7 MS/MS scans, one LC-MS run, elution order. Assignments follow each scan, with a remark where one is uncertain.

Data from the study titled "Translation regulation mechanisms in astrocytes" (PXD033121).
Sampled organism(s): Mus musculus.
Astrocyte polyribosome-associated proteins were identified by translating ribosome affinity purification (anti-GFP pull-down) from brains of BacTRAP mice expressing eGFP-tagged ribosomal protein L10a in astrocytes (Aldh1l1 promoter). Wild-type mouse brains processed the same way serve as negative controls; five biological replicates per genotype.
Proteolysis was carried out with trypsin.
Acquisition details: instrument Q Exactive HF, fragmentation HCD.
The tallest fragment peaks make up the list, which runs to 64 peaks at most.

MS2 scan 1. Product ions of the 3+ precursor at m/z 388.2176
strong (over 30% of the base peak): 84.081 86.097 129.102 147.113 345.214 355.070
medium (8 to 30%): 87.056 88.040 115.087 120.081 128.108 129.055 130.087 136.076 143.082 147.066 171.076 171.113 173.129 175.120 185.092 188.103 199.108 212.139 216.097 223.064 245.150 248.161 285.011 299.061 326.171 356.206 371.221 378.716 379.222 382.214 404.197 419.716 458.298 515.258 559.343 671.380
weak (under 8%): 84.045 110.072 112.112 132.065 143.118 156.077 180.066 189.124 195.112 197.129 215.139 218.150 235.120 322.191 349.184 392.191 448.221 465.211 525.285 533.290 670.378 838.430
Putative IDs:
#1 (+26.02)-IGKPHTVPC(+57.02)K (prob. 65%)
#2 anything else (prob. 35%)
Fragment assignments:
- immonium L/I, 86.097
- y1-H2O+, 129.102
- y1+, 147.113
- immonium K-NH3, 84.081
- y3+, 404.197
- y1-NH3+, 130.087
- b7-H2O++, 371.221
- y7++, 419.716
- p-H2O+++, 382.214
- a1+, 112.112
- b2+, 197.129
- immonium H, 110.072
- y7+, 838.430

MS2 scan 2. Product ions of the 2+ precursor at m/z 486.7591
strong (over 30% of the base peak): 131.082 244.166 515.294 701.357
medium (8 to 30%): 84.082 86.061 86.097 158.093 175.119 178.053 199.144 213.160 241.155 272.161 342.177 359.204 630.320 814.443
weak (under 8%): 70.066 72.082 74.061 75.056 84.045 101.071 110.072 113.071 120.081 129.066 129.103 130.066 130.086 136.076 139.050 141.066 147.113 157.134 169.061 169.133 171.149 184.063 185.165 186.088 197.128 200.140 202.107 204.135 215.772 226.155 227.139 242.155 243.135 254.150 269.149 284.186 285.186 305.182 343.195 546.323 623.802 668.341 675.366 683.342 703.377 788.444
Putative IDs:
#1 (+57.02)-TLADGVPSR (prob. 85%)
#2 anything else (prob. 15%)
Fragment assignments:
- a2+, 244.166
- y7+, 701.357
- y5+, 515.294
- a1+, 131.082
- y6+, 630.320
- immonium L/I, 86.097
- b2+, 272.161
- y1-NH3+, 158.093
- y3+, 359.204
- y3-NH3+, 342.177
- y1+, 175.119
- y8+, 814.443
- immonium V, 72.082
- b2-H2O+, 254.150
- immonium T, 74.061
- immonium P, 70.066
- y7-H2O+, 683.342
- b3+, 343.195
- int. VP, 197.128
- int. VP-CO, 169.133

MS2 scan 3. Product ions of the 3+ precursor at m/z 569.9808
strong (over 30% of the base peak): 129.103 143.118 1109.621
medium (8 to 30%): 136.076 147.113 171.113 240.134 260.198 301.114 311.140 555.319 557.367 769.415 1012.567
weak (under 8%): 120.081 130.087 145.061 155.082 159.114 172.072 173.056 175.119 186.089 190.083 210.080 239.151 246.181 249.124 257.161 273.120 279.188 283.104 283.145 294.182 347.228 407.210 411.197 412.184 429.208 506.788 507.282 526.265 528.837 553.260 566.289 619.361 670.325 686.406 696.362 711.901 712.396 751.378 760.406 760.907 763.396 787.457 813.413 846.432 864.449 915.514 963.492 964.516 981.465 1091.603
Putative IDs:
#1 GLN(+0.98)GQKPPGATEPITVK (prob. 95%)
#2 GLNGQ(+0.98)KPPGATEPITVK (prob. 5%)
Fragment assignments, assuming the first:
- a2+, 143.118
- y11+, 1109.621
- y1-H2O+, 129.103
- y5+, 557.367
- int. N(+0.98)GQ, 301.114
- y15++, 769.415
- b2+, 171.113
- y1+, 147.113
- y11++, 555.319
- y10+, 1012.567
- y3+, 347.228
- int. N(+0.98)G, 173.056
- y11-H2O+, 1091.603
- y12++, 619.361
- int. PPGATE, 553.260
- y9+, 915.514
- y1-NH3+, 130.087
- y15-NH3++, 760.907
- int. N(+0.98)GQK, 429.208
- y7+, 787.457
- y15-H2O++, 760.406
- y2+, 246.181
- y5++, 279.188
- y14++ 13C, 712.396
- y6+, 686.406
- y10++, 506.788
- int. N(+0.98)G-CO, 145.061
- int. GQ, 186.089
- int. PG, 155.082
- y14++, 711.901
- int. QK, 257.161
- b7+, 696.362

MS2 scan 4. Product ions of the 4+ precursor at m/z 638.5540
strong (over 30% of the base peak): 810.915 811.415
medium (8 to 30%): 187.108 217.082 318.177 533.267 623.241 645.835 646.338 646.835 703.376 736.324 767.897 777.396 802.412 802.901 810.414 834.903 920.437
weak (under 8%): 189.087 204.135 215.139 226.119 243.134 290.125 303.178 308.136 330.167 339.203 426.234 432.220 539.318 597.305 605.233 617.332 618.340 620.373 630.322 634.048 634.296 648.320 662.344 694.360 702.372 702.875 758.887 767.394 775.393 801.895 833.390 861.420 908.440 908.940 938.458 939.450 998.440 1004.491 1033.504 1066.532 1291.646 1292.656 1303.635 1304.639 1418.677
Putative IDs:
#1 (+42.01)-HQEGEIFDTEKEKYEITEQR (prob. 90%)
Fragment assignments:
- b5+, 623.241
- b6+, 736.324
- y4+, 533.267
- y13++, 834.903
- y7-H2O+, 920.437
- y12++, 777.396
- y14++ 13C, 908.940
- y14++, 908.440
- y2+, 303.178
- y6+, 775.393
- y7+, 938.458
- b5-H2O+, 605.233
- p-H2O++++, 634.048
- y10++, 662.344
- p-NH3++++, 634.296
- y3+, 432.220
- b2-H2O+, 290.125
- b2+, 308.136

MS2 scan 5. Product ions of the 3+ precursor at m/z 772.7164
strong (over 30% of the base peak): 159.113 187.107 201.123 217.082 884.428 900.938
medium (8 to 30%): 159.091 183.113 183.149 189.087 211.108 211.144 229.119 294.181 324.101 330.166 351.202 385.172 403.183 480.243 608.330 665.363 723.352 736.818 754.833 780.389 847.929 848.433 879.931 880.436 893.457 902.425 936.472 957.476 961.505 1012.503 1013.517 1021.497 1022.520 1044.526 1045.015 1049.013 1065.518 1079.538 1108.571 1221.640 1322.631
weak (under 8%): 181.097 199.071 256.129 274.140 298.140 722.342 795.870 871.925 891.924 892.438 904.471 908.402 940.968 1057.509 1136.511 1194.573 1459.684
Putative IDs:
#1 SVSELPIMHQDWLNGK(+58.01)EFK (prob. 65%)
#2 anything else (prob. 35%)
Fragment assignments:
- a2+, 159.113
- y14++, 900.938
- b2+, 187.107
- y6+, 780.389
- y17++, 1065.518
- b4-H2O+, 385.172
- int. SEL, 330.166
- y7+, 893.457
- b4+, 403.183
- y2+, 294.181
- y15++, 957.476
- immonium W, 159.091
- y8+, 1079.538
- y10+, 1322.631
- y12++, 795.870
- y9+, 1194.573
- y11+, 1459.684
- b3-H2O+, 256.129
- y14-H2O++, 891.924
- y14-NH3++, 892.438
- b3+, 274.140

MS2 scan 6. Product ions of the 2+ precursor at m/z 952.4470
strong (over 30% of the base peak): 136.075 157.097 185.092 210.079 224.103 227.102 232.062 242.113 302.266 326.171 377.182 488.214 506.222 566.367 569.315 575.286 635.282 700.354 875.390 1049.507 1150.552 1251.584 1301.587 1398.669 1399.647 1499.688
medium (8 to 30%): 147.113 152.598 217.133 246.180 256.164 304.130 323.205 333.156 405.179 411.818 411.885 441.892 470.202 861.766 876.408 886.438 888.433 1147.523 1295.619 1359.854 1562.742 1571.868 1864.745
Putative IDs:
#1 (+26.02)-ASGYTFTTYWMHWVK (prob. 90%)
Fragment assignments:
- a4+, 377.182
- b5-H2O+, 488.214
- b3+, 242.113
- b3-H2O+, 224.103
- y9+, 1251.584
- b2+, 185.092
- b5+, 506.222
- y11+, 1499.688
- immonium Y, 136.075
- y8+, 1150.552
- a2+, 157.097
- y4+, 569.315
- y10+, 1398.669
- y5+, 700.354
- y7+, 1049.507
- b6-H2O+, 635.282
- y2+, 246.180
- y6+, 886.438
- b4+, 405.179
- y1+, 147.113

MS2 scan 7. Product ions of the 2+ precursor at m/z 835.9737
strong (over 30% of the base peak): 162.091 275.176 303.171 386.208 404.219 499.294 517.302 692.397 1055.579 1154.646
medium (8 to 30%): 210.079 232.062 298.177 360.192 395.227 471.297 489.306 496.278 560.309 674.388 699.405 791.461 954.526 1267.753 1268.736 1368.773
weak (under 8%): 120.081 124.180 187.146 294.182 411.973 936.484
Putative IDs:
#1 (+26.02)-LYTLVTYVPVTTFK (prob. 85%)
#2 anything else (prob. 15%)
Fragment assignments:
- a2+, 275.176
- y6+, 692.397
- b3+, 404.219
- b3-H2O+, 386.208
- b2+, 303.171
- y9+, 1055.579
- b4-H2O+, 499.294
- b4+, 517.302
- y10+, 1154.646
- y8+, 954.526
- y7+, 791.461
- y4+, 496.278
- b6-H2O+, 699.405
- y12+, 1368.773
- a4+, 489.306
- int. YVP, 360.192
- y3+, 395.227
- int. PVT, 298.177
- y6-H2O+, 674.388
- immonium F, 120.081
- y2+, 294.182